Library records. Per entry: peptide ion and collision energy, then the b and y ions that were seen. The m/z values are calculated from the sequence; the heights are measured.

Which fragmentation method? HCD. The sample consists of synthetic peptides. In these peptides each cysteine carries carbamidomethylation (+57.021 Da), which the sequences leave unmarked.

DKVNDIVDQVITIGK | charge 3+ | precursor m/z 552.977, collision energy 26
147.113 [5] [y1] 204.134 [22] [y2]
244.129 [9] [b2] 266.179 [3] [y5²⁺]
286.637 [3] [b5²⁺] 317.218 [16] [y3]
392.714 [6] [b7²⁺] 418.266 [42] [y4]
437.256 [7] [y8²⁺] 450.227 [7] [b8²⁺]
457.241 [6] [b4] 486.790 [7] [y9²⁺]
514.256 [5] [b9²⁺] 531.350 [100] [y5]
563.791 [4] [b10²⁺] 572.267 [62] [b5]
630.419 [52] [y6] 685.352 [82] [b6]
707.401 [5] [y13²⁺] 727.398 [3] [b13²⁺]
758.477 [22] [y7] 784.420 [32] [b7]
873.504 [67] [y8] 899.447 [14] [b8]
972.572 [23] [y9] 1027.505 [28] [b9]
1126.574 [9] [b10]

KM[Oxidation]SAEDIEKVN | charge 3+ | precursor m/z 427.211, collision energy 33
133.061 [36] [y1] 232.129 [17] [y2]
276.138 [14] [b2] 282.128 [2] [b5²⁺]
301.679 [8] [y5²⁺] 339.642 [2] [b6²⁺]
360.224 [32] [y3] 363.170 [11] [b3]
434.207 [38] [b4] 489.267 [100] [y4]
563.249 [25] [b5] 576.266 [4] [y10²⁺]
602.351 [11] [y5] 678.276 [70] [b6]
717.378 [5] [y6] 791.360 [2] [b7]
920.403 [2] [b8]

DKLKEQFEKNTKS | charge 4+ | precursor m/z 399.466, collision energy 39
106.050 [100] [y1] 168.100 [2] [y3²⁺]
234.145 [82] [y2] 244.129 [82] [b2]
248.141 [8] [b6³⁺] 289.169 [4] [y5²⁺]
297.164 [3] [b7³⁺] 307.679 [10] [b5²⁺]
335.193 [43] [y3] 353.690 [3] [y6²⁺]
357.213 [61] [b3] 371.708 [7] [b6²⁺]
427.224 [11] [y7²⁺] 445.243 [9] [b7²⁺]
449.235 [39] [y4] 451.245 [4] [y11³⁺]
485.308 [6] [b4] 555.775 [5] [y9²⁺]
577.330 [22] [y5] 614.351 [6] [b5]
619.822 [6] [y10²⁺] 706.373 [9] [y6]
742.409 [6] [b6] 853.441 [10] [y7]
981.500 [3] [y8]